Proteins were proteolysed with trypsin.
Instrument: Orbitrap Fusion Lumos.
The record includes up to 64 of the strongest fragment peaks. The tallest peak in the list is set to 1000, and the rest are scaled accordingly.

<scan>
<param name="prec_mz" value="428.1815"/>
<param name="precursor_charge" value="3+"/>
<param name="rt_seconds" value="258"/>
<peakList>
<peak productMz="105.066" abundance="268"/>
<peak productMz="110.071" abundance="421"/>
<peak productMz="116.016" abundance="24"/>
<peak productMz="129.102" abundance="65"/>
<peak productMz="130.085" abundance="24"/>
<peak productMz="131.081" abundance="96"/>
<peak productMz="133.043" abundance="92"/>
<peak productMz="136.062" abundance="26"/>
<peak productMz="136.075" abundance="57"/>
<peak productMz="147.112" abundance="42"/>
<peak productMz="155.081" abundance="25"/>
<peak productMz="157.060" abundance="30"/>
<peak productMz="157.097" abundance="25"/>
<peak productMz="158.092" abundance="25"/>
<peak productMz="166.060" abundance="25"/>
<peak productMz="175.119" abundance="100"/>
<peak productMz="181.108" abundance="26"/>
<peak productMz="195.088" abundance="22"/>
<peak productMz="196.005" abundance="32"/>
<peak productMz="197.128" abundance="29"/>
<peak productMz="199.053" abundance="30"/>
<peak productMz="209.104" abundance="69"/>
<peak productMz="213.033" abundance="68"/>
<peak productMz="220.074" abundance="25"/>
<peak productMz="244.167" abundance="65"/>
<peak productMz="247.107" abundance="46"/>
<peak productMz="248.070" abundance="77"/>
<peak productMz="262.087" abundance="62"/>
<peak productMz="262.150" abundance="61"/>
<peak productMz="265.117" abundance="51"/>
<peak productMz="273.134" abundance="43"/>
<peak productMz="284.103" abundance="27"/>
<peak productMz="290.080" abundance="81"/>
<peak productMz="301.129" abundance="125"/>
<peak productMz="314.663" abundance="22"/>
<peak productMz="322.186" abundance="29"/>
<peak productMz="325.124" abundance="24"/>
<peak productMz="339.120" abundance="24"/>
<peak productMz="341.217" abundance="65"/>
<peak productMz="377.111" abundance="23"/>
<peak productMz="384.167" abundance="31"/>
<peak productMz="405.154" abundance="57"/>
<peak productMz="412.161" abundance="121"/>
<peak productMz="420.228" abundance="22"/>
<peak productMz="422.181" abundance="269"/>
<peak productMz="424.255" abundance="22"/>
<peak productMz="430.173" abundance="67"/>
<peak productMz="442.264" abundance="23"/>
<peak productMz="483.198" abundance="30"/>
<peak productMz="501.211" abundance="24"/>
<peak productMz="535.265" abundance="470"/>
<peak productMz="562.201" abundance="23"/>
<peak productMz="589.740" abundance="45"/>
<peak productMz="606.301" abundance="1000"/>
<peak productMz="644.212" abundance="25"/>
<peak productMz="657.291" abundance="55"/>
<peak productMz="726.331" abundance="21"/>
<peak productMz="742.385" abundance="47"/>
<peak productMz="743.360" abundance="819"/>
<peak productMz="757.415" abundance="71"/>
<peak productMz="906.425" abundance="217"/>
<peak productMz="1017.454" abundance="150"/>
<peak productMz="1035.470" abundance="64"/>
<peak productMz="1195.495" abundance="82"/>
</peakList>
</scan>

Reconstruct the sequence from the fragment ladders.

The precursor has m/z 428.1815 and charge 3+, which gives a neutral mass of 1281.523 Da.

y series, read from the C-terminus, starting from water plus a proton (19.018):
y1 175.119: +156.101 = R
y2 262.150: +87.031 = S
y3 422.181: +160.031 = C(+57.02)
y4 535.265: +113.084 = L/I
y5 606.301: +71.036 = A
y6 743.360: +137.059 = H
y7 906.425: +163.065 = Y
y8 1035.470: +129.045 = E
y9 1195.495: +160.025 = C(+57.02)
From the last y ion up to MH+: 87.03 = S

b series, N-terminal end first, starting from the mass of a proton (1.007):
b2 248.070: +247.063 = a gap that could be C(+57.02) + S
b3 377.111: +129.041 = E

matched_peptide = SC[Carbamidomethyl]EYHALC[Carbamidomethyl]SR; calculated_mass = 1281.523 Da. Note that the steps do not separate L from I.

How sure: firm
Fragment annotation: immonium H 110.071, immonium C(cam) 133.043, immonium Y 136.075, y(1)-NH3 158.092, y(1) 175.119, int(HA-CO) 181.108, int(HA) 209.104, a(2) 220.074, b(2) 248.070, int(C[Carbamidomethyl]E-CO) 262.087, y(2) 262.150, int(YH-CO) 273.134, int(C[Carbamidomethyl]E) 290.080, int(YH) 301.129, int(HAL) 322.186, b(5)²⁺ 339.120, b(3) 377.111, y(3)-NH3 405.154, int(EYH-H2O) 412.161, y(3) 422.181, int(EYH) 430.173, int(EYHA) 501.211, y(4) 535.265, y(9)-NH3²⁺ 589.740, y(5) 606.301, y(6)-NH3 726.331, y(6) 743.360, y(7) 906.425, y(8)-H2O 1017.454, y(8) 1035.470, y(9) 1195.495